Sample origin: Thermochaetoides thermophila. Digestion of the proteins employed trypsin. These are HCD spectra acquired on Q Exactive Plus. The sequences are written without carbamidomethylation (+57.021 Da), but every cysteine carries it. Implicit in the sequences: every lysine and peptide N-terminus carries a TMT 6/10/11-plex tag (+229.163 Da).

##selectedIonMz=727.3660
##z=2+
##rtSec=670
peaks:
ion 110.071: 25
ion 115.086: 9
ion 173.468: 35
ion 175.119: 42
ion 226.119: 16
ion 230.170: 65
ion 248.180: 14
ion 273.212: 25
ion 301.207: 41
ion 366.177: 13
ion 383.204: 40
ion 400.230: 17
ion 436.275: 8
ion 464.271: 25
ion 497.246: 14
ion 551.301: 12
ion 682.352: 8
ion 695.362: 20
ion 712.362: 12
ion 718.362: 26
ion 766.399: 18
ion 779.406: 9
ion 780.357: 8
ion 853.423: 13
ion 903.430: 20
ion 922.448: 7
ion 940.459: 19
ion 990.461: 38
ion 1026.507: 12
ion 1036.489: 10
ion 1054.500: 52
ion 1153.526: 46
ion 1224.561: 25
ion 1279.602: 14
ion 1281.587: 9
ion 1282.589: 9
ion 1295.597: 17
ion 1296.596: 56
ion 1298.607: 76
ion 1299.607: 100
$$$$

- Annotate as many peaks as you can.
  y(1) +R at 175.119; y(3) +PQ at 400.230; y(9) at 903.430; y(10) +S at 990.461; y(11) +Y at 1153.526; b(1) +A at 301.207; b(2) +Y at 464.271; b(3) +S at 551.301; b(5) +GS at 695.362; b(6) +A at 766.399; b(7) +S at 853.423; b(8) +S at 940.459; b(9) +N at 1054.500; b(11) +PQ at 1279.602; y(3)-NH3 at 383.204; y(4)-NH3 at 497.246; b(8)-H2O at 922.448; b(9)-H2O at 1036.489; a(1) at 273.212; a(2) at 436.275; a(9) at 1026.507; precursor-H2O^2+ at 718.362; internal-PQ at 226.119; cleaved tag at 230.170

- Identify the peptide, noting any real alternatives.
    AYSGSASSNPQR (99%)

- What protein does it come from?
  Calcium-transporting ATPase (CTHT_0042900, G0SAN4, Chaetomium thermophilum), residues 228 to 239.